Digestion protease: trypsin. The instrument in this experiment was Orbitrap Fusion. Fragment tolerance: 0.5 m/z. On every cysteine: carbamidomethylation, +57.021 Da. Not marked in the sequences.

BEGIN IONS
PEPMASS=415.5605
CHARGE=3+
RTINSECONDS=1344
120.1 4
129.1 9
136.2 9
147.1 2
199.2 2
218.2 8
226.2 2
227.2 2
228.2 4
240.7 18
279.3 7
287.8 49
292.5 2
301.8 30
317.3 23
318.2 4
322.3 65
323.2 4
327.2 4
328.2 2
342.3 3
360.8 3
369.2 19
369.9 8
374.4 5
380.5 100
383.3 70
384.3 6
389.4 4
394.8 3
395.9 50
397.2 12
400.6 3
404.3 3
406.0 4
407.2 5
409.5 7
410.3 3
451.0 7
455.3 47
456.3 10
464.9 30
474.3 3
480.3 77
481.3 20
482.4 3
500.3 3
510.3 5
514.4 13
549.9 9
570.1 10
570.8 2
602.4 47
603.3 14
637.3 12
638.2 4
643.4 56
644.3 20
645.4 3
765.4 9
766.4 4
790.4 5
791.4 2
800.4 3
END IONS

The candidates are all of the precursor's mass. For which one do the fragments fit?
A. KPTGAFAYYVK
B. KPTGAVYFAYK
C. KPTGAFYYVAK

Chosen: C (KPTGAFYYVAK). Matched b and y ions per candidate: 16 for A, 10 for B and 22 for C.

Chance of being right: 0.99
What each peak is: 120.1 -> immonium F, 129.1 -> y1-H2O+, 136.2 -> immonium Y, 147.1 -> y1+, 218.2 -> y2+, 226.2 -> b2+, 228.2 -> b5++, 240.7 -> y4++, 301.8 -> b6++, 317.3 -> y3+, 322.3 -> y5++, 327.2 -> b3+, 383.3 -> b7++, 395.9 -> y6++, 455.3 -> b5+, 456.3 -> b5+ 13C, 464.9 -> b8++, 480.3 -> y4+, 481.3 -> y4+ 13C, 510.3 -> y9++, 514.4 -> b9++, 549.9 -> b10++ or y10-H2O++, 602.4 -> b6+, 603.3 -> b6+ 13C, 643.4 -> y5+, 644.3 -> y5+ 13C, 765.4 -> b7+, 766.4 -> b7+ 13C, 790.4 -> y6+, 791.4 -> y6+ 13C